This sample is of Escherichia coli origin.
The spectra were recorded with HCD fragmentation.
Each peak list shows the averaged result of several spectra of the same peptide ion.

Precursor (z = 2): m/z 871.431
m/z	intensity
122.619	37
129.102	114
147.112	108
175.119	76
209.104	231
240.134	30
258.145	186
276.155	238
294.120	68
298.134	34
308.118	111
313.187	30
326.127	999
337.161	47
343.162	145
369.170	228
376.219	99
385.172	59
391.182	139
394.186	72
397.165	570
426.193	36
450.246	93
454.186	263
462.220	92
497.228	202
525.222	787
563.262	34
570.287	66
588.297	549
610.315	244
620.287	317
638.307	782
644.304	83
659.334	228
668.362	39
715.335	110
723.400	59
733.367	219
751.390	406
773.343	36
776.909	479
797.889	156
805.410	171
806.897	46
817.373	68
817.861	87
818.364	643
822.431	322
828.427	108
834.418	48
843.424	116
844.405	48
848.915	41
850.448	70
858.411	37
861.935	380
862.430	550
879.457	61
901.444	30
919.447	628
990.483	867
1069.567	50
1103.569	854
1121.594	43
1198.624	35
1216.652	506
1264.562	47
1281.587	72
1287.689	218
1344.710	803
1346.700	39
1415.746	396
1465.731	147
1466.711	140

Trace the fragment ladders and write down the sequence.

For precursor m/z 871.431 and charge 2+: neutral mass 1740.847 Da.

Take water plus a proton (19.018) as the start and read the y series from the C-terminus:
y1 147.112: +128.094 = K
y2 276.155: +129.043 = E
y3 391.182: +115.027 = D
y4 462.220: +71.038 = A
y5 563.262: +101.042 = T
y6 620.287: +57.025 = G
Difference between MH+ and the last y ion: 1121.57 = a gap that this step does not resolve

Take a proton (1.007) as the start and read the b series from the N-terminus:
b ion 326.127: +325.120 = a gap that this step does not resolve
b ion 397.165: +71.038 = A
b ion 454.186: +57.021 = G
b ion 525.222: +71.036 = A
b ion 638.307: +113.085 = L/I
b ion 751.390: +113.083 = L/I
b ion 822.431: +71.041 = A
b ion 879.457: +57.026 = G
b ion 1466.711: +587.254 = a gap that this step does not resolve
Taking water and the last b ion from MH+ leaves 257.13 = a gap that could be A + W, or E + K, or R + T

From b 879.457, y 620.287 and the neutral mass: 243.12 = a gap that could be D + K, or G + W, or R + S

Putting the steps together: [325.120]AGALLAG[243.12]GTADEK. This is not a full sequence. Any L could be I.

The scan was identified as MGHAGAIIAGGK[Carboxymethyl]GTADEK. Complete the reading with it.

Gap 325.120 -> MGH (325.121)
Gap 243.12 -> GK[Carboxymethyl] (243.122)
Peptide mass: 1740.846 Da (calculated).

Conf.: 0.99
Fragment annotation:
mz,ion
147.112,y1
276.155,y2
391.182,y3
462.220,y4
563.262,y5
620.287,y6
326.127,b3
397.165,b4
454.186,b5
525.222,b6
638.307,b7
751.390,b8
822.431,b9
879.457,b10
1466.711,b16
129.102,y1-H2O
258.145,y2-H2O
308.118,b3-H2O
298.134,a3
369.170,a4
426.193,a5
497.228,a6
610.315,a7
723.400,a8
862.430,parent-H2O++
313.187,AGAI internal
337.161,HAGA internal